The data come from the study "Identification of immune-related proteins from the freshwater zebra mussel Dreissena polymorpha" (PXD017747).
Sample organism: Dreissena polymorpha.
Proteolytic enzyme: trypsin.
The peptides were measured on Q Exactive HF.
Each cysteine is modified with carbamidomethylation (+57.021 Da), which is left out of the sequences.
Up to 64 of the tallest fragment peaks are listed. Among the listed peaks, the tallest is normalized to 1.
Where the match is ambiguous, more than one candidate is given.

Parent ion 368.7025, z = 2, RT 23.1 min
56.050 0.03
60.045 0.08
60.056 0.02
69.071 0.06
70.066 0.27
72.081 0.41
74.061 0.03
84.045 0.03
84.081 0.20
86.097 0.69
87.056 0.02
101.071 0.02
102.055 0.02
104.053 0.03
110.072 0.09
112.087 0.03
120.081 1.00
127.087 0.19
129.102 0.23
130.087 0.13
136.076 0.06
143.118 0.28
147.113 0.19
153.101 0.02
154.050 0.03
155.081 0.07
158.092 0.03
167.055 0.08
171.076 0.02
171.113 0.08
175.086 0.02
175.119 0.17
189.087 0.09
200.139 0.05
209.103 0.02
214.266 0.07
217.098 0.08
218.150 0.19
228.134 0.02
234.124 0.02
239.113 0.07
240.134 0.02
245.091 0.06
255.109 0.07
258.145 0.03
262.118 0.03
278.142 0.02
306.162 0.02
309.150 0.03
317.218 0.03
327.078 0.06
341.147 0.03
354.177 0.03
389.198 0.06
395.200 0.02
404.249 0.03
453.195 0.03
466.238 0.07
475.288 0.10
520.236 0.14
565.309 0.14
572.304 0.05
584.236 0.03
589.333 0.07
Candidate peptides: {"FNASVAK": 0.99}
Elemental formula: C33H53N9O10; Calculated monoisotopic mass: 735.3915 Da; Error: -1.5 ppm; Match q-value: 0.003; Stretches of unproven order: none
Fragment annotation: 147.11 (y1); 218.15 (y2); 317.22 (y3); 404.25 (y4); 475.29 (y5); 589.33 (y6); 262.12 (b2); 129.10 (y1-H2O); 130.09 (y1-NH3); 200.14 (y2-H2O); 572.30 (y6-NH3); 245.09 (b2-NH3); 234.12 (a2); 240.13 (int ASV-H2O); 258.15 (int ASV); 60.05 (immonium S); 72.08 (immonium V); 84.08 (immonium K-NH3); 87.06 (immonium N); 120.08 (immonium F)